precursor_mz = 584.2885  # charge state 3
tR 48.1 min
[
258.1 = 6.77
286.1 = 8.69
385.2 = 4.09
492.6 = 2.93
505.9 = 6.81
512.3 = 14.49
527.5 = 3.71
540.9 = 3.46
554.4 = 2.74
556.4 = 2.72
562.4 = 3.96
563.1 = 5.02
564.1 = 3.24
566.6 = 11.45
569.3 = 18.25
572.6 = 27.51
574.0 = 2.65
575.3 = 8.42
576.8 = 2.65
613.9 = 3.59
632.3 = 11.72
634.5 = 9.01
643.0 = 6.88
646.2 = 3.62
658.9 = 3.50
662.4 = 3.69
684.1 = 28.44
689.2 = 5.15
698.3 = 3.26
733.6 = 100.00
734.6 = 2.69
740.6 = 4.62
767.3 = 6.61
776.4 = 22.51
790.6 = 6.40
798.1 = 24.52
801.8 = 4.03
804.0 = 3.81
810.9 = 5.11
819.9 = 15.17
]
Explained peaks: 575.3 is y5; 512.3 is y8(2+); 576.8 is y9(2+); 634.5 is y10(2+); 684.1 is y11(2+); 733.6 is y12(2+); 798.1 is y13(2+); 286.1 is b2; 385.2 is b3; 646.2 is b10(2+); 767.3 is b12(2+); 258.1 is a2
Best hit: (+57.02)-VEVVDEERYDIEAK
Probability correct: 0.75
Alternatives: VE(+57.02)VVDEERYDIEAK, probability 0.10
Localization is not certain.
From protein: Troponin I, slow skeletal muscle (Tnni1, Q9WUZ5)
Position in protein: 73-86
Protein's organism: Mus musculus

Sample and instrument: The sample is from Mus musculus. Conditions of this sample: strain: C57BL/6J; material: soleus muscle; treatment: hypergravity. For digestion, trypsin was used. The measurements were made on LTQ Orbitrap Elite. Fragment tolerance: 0.5 m/z.